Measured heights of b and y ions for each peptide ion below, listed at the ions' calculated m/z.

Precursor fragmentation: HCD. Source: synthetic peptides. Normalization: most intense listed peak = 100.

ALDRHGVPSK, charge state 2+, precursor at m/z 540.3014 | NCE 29
[147.113, 21] = y1
[234.145, 5] = y2
[331.198, 62] = y3
[375.206, 9] = b7^2
[390.727, 8] = y7^2
[504.783, 5] = y9^2
[749.405, 100] = b7

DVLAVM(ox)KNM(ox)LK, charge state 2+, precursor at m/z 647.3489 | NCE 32
[147.113, 20] = y1
[215.103, 100] = b2
[260.197, 8] = y2
[328.187, 78] = b3
[398.706, 8] = y6^2
[399.224, 55] = b4
[407.232, 6] = y3
[444.236, 2] = b8^2
[448.241, 16] = y7^2
[483.759, 33] = y8^2
[498.292, 10] = b5
[517.754, 5] = b9^2
[521.275, 20] = y4
[540.301, 50] = y9^2
[589.835, 8] = y10^2
[645.328, 2] = b6
[649.370, 21] = y5
[796.406, 37] = y6
[887.466, 3] = b8
[895.474, 35] = y7
[966.511, 36] = y8
[1034.501, 4] = b9
[1079.595, 14] = y9
[1147.585, 2] = b10

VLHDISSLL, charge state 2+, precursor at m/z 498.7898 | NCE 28
[132.102, 100] = y1
[213.160, 1] = b2
[245.186, 24] = y2
[332.218, 3] = y3
[350.219, 9] = b3
[376.701, 4] = b7^2
[392.714, 2] = y7^2
[419.250, 18] = y4
[433.243, 2] = b8^2
[465.246, 24] = b4
[578.330, 34] = b5
[647.361, 12] = y6
[665.362, 18] = b6
[752.394, 78] = b7
[865.478, 50] = b8

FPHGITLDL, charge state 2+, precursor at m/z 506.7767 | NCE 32
[132.102, 97] = y1
[245.128, 5] = b2
[247.129, 100] = y2
[327.174, 3] = b6^2
[360.213, 2] = y3
[382.187, 24] = b3
[383.716, 2] = b7^2
[439.209, 17] = b4
[441.229, 9] = b8^2
[461.261, 1] = y4
[552.293, 30] = b5
[653.341, 51] = b6
[766.425, 27] = b7
[865.478, 2] = y8
[881.452, 53] = b8

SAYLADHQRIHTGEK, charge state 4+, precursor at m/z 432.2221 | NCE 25
[147.113, 4] = y1
[159.076, 25] = b2
[217.616, 1] = y4^2
[276.155, 1] = y2
[286.145, 1] = y5^2
[322.140, 4] = b3
[333.177, 2] = y3
[369.200, 5] = y9^3
[407.543, 3] = y10^3
[420.738, 1] = y7^2
[431.222, 23] = y11^3
[431.555, 15] = b11^3
[434.225, 4] = y4
[435.224, 1] = b4
[468.916, 46] = y12^3
[484.244, 1] = b13^3
[484.767, 5] = y8^2
[506.261, 1] = b5
[523.271, 100] = y13^3
[527.259, 1] = b14^3
[546.950, 14] = y14^3
[553.297, 17] = y9^2
[571.283, 1] = y5
[610.810, 15] = y10^2
[646.329, 95] = y11^2
[646.828, 59] = b11^2
[684.367, 1] = y6
[697.352, 1] = b12^2
[702.871, 34] = y12^2
[784.402, 1] = y13^2
[840.469, 1] = y7
[968.527, 1] = y8

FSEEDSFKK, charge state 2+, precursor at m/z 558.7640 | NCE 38
[147.113, 100] = y1
[235.108, 35] = b2
[275.208, 45] = y2
[422.276, 10] = y3
[485.230, 16] = y8^2
[509.308, 36] = y4
[624.335, 22] = y5
[753.378, 45] = y6
[882.420, 44] = y7
[969.452, 80] = y8

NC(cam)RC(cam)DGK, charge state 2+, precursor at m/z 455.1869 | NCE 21
[147.113, 6] = y1
[204.134, 81] = y2
[275.081, 3] = b2
[319.161, 2] = y3
[398.165, 6] = y6^2
[431.182, 2] = b3
[635.293, 4] = y5
[706.240, 100] = b5
[763.261, 12] = b6

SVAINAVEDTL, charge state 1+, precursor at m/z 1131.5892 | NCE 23
[187.108, 2] = b2
[233.150, 1] = y2
[258.145, 14] = b3
[348.177, 1] = y3
[371.229, 17] = b4
[477.219, 9] = y4
[485.272, 17] = b5
[556.309, 79] = b6
[576.288, 12] = y5
[647.325, 21] = y6
[655.377, 76] = b7
[761.368, 46] = y7
[784.420, 41] = b8
[874.452, 22] = y8
[899.447, 64] = b9
[945.489, 20] = y9
[1000.495, 100] = b10

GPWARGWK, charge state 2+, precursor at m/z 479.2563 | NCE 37
[147.113, 21] = y1
[155.081, 44] = b2
[313.164, 3] = b6^2
[333.192, 4] = y2
[341.161, 7] = b3
[390.214, 7] = y3
[402.219, 4] = y6^2
[412.198, 3] = b4
[450.746, 17] = y7^2
[546.315, 9] = y4
[568.299, 8] = b5
[617.352, 58] = y5
[625.320, 8] = b6
[803.431, 100] = y6
[811.400, 7] = b7
[900.484, 1] = y7

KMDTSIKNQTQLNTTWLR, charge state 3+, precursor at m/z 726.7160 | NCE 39
[175.119, 100] = y1
[260.143, 7] = b2
[288.203, 15] = y2
[375.170, 8] = b3
[474.282, 6] = y3
[563.249, 6] = b5
[575.330, 12] = y4
[676.378, 15] = y5
[694.864, 6] = b12^2
[790.421, 28] = y6
[802.409, 4] = b14^2
[804.428, 5] = b7
[903.505, 26] = y7
[1031.563, 15] = y8
[1132.611, 11] = y9
[1260.670, 5] = y10
[1374.712, 5] = y11

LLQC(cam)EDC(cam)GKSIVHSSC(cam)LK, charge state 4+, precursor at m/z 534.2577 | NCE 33
[147.113, 46] = y1
[227.175, 30] = b2
[260.197, 8] = y2
[366.179, 36] = y6^2
[415.713, 19] = y7^2
[420.228, 12] = y3
[497.575, 10] = y13^3
[507.260, 26] = y4
[514.246, 8] = b13^3
[515.265, 8] = b4
[515.771, 16] = y9^2
[540.589, 13] = y14^3
[579.819, 7] = y10^2
[593.932, 48] = y15^3
[594.292, 100] = y5
[608.329, 35] = y11^2
[625.611, 7] = b16^3
[663.306, 10] = b17^3
[688.345, 32] = y12^2
[731.350, 68] = y6
[745.858, 31] = y13^2
[810.379, 29] = y14^2
[830.419, 33] = y7
[890.395, 47] = y15^2
[943.503, 8] = y8
[1030.535, 22] = y9